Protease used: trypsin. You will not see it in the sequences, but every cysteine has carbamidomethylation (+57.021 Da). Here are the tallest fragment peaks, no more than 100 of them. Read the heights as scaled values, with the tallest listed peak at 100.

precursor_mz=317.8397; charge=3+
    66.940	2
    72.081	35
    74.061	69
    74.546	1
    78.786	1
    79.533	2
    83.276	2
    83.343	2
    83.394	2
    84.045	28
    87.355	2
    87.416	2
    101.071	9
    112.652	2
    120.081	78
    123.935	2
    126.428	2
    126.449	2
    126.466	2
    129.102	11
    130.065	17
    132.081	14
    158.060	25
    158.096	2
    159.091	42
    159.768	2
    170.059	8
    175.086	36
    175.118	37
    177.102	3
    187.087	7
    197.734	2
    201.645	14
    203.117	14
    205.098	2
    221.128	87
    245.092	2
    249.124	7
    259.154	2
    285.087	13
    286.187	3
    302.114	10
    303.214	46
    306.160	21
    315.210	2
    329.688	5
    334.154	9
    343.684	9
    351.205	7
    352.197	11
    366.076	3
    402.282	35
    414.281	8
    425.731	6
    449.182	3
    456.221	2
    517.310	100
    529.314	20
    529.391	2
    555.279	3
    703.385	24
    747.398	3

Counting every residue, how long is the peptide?
Residue count: 7.

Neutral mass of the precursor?
950.497 Da, from (m/z − 1.00728) × 3.

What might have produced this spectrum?
TFWDVKR [99%]

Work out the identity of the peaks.
175.118: y1
303.214: y2
402.282: y3
201.645: y3++
517.310: y4
259.154: y4++
703.385: y5
352.197: y5++
425.731: y6++
249.124: b2
286.187: y2-NH3
343.684: y5-NH3++
74.061: a1
221.128: a2
302.114: internal WD
306.160: internal FW-CO
334.154: internal FW
449.182: internal FWD
72.081: imm V
120.081: imm F
159.091: imm W